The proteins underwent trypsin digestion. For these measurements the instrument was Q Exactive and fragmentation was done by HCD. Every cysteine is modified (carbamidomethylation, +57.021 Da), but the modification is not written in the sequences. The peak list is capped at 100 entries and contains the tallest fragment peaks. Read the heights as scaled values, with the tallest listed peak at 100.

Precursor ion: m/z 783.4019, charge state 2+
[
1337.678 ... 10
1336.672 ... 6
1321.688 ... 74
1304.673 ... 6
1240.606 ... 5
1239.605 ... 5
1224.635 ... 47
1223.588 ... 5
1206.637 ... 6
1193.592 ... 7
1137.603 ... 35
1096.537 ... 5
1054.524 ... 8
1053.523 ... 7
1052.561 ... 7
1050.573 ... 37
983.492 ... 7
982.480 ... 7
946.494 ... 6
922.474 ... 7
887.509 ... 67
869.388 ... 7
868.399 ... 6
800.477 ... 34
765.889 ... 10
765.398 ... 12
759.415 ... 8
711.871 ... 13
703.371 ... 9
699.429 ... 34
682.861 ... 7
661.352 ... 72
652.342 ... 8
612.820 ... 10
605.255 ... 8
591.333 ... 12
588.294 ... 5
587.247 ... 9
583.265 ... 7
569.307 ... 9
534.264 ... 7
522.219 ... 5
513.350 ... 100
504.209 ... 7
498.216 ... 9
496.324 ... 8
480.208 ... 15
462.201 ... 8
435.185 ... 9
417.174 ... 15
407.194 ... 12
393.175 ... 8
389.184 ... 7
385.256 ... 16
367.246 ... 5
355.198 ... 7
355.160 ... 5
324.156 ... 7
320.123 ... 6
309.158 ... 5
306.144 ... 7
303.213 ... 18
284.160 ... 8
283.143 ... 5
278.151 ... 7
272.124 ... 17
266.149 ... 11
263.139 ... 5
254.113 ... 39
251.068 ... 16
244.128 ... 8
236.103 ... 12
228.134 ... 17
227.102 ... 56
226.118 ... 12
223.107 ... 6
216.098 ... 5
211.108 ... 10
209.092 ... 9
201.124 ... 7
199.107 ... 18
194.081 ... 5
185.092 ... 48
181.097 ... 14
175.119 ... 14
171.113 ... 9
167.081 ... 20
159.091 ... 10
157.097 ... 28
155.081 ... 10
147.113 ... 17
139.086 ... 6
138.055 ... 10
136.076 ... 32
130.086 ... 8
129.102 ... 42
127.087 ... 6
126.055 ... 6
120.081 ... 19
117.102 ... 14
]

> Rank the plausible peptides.
[Acetyl]-TTPSSYSTWPIRK [99%]

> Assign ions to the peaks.
513.35: y4, 1321.69: y11, 661.35: y11++, 887.51: y7, 227.10: b2-H2O, 185.09: internal-PS, 1224.64: y10, 129.10: y1-H2O, 254.11: internal-PSS-H2O, 1050.57: y8, 1137.60: y9, 699.43: y5, 800.48: y6, 136.08: imm. Y, 157.10: internal-PS-CO, 167.08: internal-PS-H2O, 199.11: internal-TP, 303.21: y2, 272.12: internal-PSS, 147.11: y1, 181.10: internal-TP-H2O, 711.87: y12++, 159.09: imm. W, 612.82: y10++, 171.11: internal-TP-CO, 435.19: internal-PSSY, 498.22: b5-H2O, 569.31: y9++, 130.09: y1-NH3, 496.32: y4-NH3, 652.34: y11-H2O++, 324.16: b3-H2O, 1304.67: y11-NH3, 522.22: internal-PSSYS, 367.25: internal-PIR